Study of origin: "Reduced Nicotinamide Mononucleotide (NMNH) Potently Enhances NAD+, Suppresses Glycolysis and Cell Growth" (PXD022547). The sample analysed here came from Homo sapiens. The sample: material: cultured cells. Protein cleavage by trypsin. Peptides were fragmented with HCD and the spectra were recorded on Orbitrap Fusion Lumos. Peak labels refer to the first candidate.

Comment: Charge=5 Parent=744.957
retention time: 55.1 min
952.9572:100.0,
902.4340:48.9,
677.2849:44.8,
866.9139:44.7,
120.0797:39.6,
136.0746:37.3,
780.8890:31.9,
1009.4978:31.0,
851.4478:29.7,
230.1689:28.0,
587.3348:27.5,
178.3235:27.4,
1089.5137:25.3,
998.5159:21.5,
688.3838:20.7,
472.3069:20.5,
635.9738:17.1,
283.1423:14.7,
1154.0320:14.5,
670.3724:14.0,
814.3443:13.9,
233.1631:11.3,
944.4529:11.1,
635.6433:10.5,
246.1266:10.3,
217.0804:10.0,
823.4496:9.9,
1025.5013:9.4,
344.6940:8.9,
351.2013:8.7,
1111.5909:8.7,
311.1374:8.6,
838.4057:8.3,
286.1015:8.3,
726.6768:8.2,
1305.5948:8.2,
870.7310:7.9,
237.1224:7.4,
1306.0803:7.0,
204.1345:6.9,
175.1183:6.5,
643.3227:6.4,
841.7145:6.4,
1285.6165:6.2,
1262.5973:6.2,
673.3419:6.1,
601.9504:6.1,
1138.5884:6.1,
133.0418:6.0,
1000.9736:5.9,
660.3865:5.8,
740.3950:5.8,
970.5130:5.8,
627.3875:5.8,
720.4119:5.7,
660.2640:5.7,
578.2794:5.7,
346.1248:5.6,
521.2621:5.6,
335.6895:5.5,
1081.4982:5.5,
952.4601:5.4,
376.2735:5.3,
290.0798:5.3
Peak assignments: 175.12 is y1, 677.28 is y5, 814.34 is y6, 780.89 is y10 2+, 838.41 is y11 2+, 866.91 is y12 2+, 578.28 is y12 3+, 902.43 is y13 2+, 601.95 is y13 3+, 952.96 is y14 2+, 635.64 is y14 3+, 1009.50 is y15 2+, 673.34 is y15 3+, 1089.51 is y16 2+, 726.68 is y16 3+, 1154.03 is y17 2+, 841.71 is y19 3+, 1305.59 is y20 2+, 870.73 is y20 3+, 472.31 is b2, 587.33 is b3, 688.38 is b4, 344.69 is b4 2+, 851.45 is b5, 998.52 is b6, 1111.59 is b7, 660.26 is y5-NH3, 944.45 is y14-NH3 2+, 1000.97 is y15-NH3 2+, 670.37 is b4-H2O, 335.69 is b4-H2O 2+, 660.39 is a4, 823.45 is a5, 970.51 is a6, 217.08 is internal-DT, 283.14 is internal-YF-CO, 290.08 is internal-EC(cam), 311.14 is internal-YF, 346.12 is internal-SEE, 120.08 is F immonium, 133.04 is C(cam) immonium, 136.07 is Y immonium, 230.17 is tag ion, 635.97 is y14 3+ isotope
Candidate peptides:
- NK(tmt)DTYFLSSEEC(cam)ITAGDFQNK(tmt)HPNMC(cam)R (almost certain)
PTMs: a TMT 6/10/11-plex tag on K2, carbamidomethylation on C12, a TMT 6/10/11-plex tag on K21 and carbamidomethylation on C26 | Molecular formula: C153[13C]8H248N42[15N]2O51S3 | Matched intensity: 83% | Cleavages seen: 18 of 26 | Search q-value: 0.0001 | Residues the ladder does not order: N1-K2, S9-E10, F18-K21, P23-C26